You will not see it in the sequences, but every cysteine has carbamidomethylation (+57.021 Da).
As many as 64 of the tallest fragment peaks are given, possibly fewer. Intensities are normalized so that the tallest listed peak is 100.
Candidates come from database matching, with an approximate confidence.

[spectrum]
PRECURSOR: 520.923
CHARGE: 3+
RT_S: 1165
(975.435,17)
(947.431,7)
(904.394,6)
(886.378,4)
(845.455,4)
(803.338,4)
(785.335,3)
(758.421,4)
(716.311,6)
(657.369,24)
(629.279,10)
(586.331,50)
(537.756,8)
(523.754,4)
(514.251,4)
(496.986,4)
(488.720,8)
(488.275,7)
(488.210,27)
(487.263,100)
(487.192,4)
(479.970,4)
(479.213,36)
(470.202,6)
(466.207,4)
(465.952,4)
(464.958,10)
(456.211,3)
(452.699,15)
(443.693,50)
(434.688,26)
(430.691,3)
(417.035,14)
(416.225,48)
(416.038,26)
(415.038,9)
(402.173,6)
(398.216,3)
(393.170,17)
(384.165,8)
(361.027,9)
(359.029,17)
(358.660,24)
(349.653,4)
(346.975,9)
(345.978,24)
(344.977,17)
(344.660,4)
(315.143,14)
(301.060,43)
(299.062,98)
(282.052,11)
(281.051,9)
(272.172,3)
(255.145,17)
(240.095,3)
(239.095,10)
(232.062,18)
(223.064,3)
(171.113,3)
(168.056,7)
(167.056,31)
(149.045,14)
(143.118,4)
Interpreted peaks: 143.118 int(AV-28) | 171.113 int(AV) | 255.145 y2-17 | 272.172 y2 | 315.143 b5^2+ | 349.653 b6-18^2+ | 358.660 b6^2+ | 393.170 b7-18^2+ | 398.216 y4-18 | 402.173 b7^2+ | 416.225 y4 | 443.693 b8-18^2+ | 452.699 b8^2+ | 479.213 b9-18^2+ | 487.263 y5 | 514.251 b4 | 537.756 b10^2+ | 586.331 y6 | 629.279 b5 | 657.369 y7 | 716.311 b6 | 758.421 y8 | 785.335 b7-18 | 803.338 b7 | 845.455 y9 | 886.378 b8-18 | 904.394 b8 | 947.431 a9 | 975.435 b9
Ranked matches:
* GYRHDSSTAVAGSPR: 99%
Calculated monoisotopic mass: 1559.7441 Da
Organism: Homo sapiens
Order not shown by the fragments: G1-H4, G12-S13, P14-R15

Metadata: The sample was prepared from Homo sapiens. Digest: trypsin. Fragmentation = HCD.